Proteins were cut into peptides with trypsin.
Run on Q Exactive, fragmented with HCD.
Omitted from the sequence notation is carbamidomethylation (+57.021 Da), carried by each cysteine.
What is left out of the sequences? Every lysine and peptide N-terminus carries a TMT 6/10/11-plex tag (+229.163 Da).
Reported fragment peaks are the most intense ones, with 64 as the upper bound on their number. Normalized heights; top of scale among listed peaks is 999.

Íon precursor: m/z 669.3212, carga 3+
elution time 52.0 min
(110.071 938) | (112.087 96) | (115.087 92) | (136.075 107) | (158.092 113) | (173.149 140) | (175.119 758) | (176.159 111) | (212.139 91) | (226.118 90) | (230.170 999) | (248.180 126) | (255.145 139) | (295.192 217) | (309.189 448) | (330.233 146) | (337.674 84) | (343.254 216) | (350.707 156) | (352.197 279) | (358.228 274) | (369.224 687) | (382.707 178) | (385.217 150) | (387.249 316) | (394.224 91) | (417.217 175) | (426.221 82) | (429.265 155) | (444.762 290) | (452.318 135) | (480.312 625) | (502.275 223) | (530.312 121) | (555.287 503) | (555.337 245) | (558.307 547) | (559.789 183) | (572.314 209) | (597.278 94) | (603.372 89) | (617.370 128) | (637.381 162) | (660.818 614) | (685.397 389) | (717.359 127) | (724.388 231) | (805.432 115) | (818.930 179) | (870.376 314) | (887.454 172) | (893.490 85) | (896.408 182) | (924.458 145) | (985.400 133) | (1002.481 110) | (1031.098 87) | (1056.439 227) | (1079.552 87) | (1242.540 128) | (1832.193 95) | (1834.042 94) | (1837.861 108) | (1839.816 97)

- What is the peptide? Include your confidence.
  LHHM[Oxidation]SVADSGEYVCR 0.90

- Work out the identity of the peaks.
  imm H 110.071
imm R-NH3 112.087
imm Y 136.075
y_1-NH3 158.092
y_1 175.119
tag ion 230.170
b_3²⁺ 309.189
b_1 343.254
b_4²⁺ 382.707
b_5-H2O²⁺ 417.217
b_5²⁺ 426.221
a_2 452.318
b_2 480.312
b_7-H2O²⁺ 502.275
y_4 597.278
b_3 617.370
y_7 870.376
y_8 985.400
y_9 1056.439
y_11 1242.540
Looks chimeric with: QAEPPKPEDGEPPR, charge 3, m/z 669.03; its peaks: y_3 369.224, b_2 429.265, y_5 555.287, b_3 558.307, y_8 896.408